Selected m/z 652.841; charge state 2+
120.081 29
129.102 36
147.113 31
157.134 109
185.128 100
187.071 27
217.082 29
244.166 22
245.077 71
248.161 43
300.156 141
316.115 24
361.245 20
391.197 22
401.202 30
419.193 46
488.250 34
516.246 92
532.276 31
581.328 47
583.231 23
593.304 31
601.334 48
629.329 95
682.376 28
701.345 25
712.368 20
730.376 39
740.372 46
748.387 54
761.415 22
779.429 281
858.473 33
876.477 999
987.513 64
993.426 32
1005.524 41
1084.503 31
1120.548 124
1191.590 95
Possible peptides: {"IADEPPTGYITK": "99%"}
Modifications: none
Formula: C59H93N13O20
Monoisotopic mass: 1303.6660 Da
Explained intensity: 84%
Bond coverage: 10 of 11
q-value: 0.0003
From protein: NAD(P)-binding domain-containing protein (g.32845, A0A1B6FYX7)
Position in protein: 152-163
Measured neutral mass: 1303.667 Da
Specificity: one end was not made by the enzyme
Annotated peaks:
147.113 y1
248.161 y2
361.245 y3
581.328 y5
682.376 y6
779.429 y7
876.477 y8
1005.524 y9
1120.548 y10
1191.590 y11
185.128 b2
300.156 b3
129.102 y1-H2O
761.415 y7-H2O
858.473 y8-H2O
987.513 y9-H2O
157.134 a2
187.071 int(AD)
217.082 int(DE-CO)
245.077 int(DE)
316.115 int(ADE)
419.193 int(PTGY)
516.246 int(PPTGY)
532.276 int(PTGYI)
629.329 int(PPTGYI)

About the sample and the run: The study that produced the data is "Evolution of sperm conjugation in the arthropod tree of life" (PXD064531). Recorded for this sample: organism: Cuerna striata; material: spermatostyles (pooled from several males); extract: SDS-PAGE gel slice, in-gel tryptic digest; fraction: gel slice 4. The proteins had been digested by trypsin. For these measurements the instrument was Orbitrap Fusion Lumos.